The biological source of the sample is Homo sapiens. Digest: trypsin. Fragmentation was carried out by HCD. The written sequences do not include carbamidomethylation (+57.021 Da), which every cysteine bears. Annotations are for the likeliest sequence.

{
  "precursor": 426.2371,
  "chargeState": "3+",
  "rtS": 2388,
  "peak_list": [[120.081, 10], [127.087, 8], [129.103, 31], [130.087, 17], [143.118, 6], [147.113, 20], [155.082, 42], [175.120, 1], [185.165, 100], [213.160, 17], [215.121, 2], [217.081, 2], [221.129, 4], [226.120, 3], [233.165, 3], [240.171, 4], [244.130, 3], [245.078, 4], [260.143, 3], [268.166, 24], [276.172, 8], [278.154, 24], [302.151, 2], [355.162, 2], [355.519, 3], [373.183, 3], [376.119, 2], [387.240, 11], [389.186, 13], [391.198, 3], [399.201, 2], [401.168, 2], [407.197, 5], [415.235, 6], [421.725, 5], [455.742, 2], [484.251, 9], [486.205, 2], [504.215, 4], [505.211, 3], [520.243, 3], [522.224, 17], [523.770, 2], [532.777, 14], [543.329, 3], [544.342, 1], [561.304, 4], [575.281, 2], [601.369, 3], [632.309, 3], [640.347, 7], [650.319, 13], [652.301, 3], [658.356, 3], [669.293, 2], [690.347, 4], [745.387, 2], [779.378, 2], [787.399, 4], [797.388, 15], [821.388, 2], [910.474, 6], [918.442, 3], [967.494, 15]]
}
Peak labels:
147.113 y1
278.154 y2
407.197 y3
522.224 y4
650.319 y5
797.388 y6
399.201 y6^2+
910.474 y7
455.742 y7^2+
967.494 y8
484.251 y8^2+
532.777 y9^2+
355.519 y9^3+
213.160 b2
129.103 y1-H2O
130.087 y1-NH3
260.143 y2-H2O
389.186 y3-H2O
504.215 y4-H2O
632.309 y5-H2O
779.378 y6-H2O
523.770 y9-H2O^2+
185.165 a2
127.087 int. PG-CO
155.082 int. PG
217.081 int. DE-CO
244.130 int. KD
245.078 int. DE
268.166 int. PGL
276.172 int. FK
376.119 int. DEM
391.198 int. FKD
415.235 int. PGLF
520.243 int. FKDE
543.329 int. PGLFK
658.356 int. PGLFKD
120.081 imm(F)
Proposed peptide: LVPGLFKDEMK
Assignment confidence: 0.70
Not ruled out: LVPGLFKN[+0.9840]EMK - 0.20
More than one peptide fits the precursor and some of the fragments.
Measured neutral mass: 1275.689 Da